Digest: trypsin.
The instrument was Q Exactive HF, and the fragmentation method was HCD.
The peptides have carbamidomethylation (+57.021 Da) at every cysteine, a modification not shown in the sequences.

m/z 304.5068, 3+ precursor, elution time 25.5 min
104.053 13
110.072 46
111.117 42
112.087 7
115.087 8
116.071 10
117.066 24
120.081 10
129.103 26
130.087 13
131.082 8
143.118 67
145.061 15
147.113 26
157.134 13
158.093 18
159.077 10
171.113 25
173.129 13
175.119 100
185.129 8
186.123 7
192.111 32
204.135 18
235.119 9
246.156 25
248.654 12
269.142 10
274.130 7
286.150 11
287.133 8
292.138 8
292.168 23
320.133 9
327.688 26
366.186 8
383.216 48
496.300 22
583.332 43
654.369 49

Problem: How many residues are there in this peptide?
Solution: Residue count: 9.

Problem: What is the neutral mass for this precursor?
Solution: It comes to 910.499 Da, via (m/z − 1.00728) × 3.

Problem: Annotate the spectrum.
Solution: y1 +R at 175.119; y2 +A at 246.156; y3 +H at 383.216; y3++ at 192.111; y4 +L at 496.300; y4++ at 248.654; y5 +S at 583.332; y5++ at 292.168; y6 +A at 654.369; y6++ at 327.688; b2 +SG at 145.061; y1-NH3 at 158.093; y3-NH3 at 366.186; a2 at 117.066; internal AS-CO at 131.082; internal GL-CO at 143.118; internal LA-CO at 157.134; internal AS at 159.077; internal GL at 171.113; internal LA at 185.129; imm. H at 110.072; imm. R-NH3 at 112.087

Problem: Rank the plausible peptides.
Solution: SGLASLHAR
Confidence: 99%
Other contenders: none in contention

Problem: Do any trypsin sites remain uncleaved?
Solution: No missed cleavages.

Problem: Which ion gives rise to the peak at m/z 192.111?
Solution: The annotation at m/z 192.111 is y3++, which stands for the last 3 residues (HAR), charge 2+.